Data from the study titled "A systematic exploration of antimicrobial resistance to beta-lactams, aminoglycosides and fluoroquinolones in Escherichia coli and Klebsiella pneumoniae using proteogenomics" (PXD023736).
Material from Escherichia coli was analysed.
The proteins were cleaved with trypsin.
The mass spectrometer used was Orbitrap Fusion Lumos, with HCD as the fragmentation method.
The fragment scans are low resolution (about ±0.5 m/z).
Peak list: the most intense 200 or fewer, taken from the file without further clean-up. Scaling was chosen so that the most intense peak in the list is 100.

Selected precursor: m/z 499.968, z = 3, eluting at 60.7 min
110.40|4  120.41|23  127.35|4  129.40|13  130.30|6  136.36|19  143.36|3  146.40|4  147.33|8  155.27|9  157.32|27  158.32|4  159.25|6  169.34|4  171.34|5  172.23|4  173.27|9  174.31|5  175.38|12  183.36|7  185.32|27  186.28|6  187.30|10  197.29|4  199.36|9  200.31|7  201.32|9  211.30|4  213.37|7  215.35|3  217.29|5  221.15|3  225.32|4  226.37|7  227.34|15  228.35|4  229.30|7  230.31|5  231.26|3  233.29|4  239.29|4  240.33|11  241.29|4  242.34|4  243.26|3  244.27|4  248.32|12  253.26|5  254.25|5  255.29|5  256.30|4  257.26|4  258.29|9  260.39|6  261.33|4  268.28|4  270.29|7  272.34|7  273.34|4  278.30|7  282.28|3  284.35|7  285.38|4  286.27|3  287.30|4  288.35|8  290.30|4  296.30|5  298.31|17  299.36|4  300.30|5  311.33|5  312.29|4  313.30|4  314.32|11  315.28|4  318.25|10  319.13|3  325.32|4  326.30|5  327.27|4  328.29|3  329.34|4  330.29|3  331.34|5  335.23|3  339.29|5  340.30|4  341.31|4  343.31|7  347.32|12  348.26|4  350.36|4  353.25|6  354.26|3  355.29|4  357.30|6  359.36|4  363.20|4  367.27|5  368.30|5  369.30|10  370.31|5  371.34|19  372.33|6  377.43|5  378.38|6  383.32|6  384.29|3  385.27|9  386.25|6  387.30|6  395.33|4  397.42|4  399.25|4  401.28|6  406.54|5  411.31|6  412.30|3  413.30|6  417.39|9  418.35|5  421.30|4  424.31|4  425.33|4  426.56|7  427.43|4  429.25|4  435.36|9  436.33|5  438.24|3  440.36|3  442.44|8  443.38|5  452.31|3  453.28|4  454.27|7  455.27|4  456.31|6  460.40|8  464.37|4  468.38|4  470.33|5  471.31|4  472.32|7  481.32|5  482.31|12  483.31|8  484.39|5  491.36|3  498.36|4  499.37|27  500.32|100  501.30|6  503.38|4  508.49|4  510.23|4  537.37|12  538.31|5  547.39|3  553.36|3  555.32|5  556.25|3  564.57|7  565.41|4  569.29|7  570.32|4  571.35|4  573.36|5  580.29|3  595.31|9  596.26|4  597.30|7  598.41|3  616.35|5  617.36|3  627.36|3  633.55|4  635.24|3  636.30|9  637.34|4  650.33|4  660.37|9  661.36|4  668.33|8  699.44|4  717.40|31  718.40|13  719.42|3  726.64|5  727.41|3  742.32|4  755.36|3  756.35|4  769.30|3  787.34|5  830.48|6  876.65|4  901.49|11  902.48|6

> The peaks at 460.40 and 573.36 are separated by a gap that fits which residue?
Between the peaks lies a gap of 112.96, matching leucine or isoleucine (L/I), for which the residue mass is 113.08.

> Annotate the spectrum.
y1 = 147.33, a2 = 157.32, b2 = 185.32, y2 = 248.32, b3 = 284.35, y3 = 347.32, b4 = 371.34, b4 13C = 372.33, y4 = 460.40, b5 = 468.38, y5 = 573.36, y6 = 660.37, y6 13C = 661.36, y7 = 717.40, y7 13C = 718.40, y9 = 901.49, y9 13C = 902.48

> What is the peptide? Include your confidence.
  ALVSPEAIGSLIVTK (99%)

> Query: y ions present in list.
y1, y2, y3, y4, y5, y6, y7 and y9.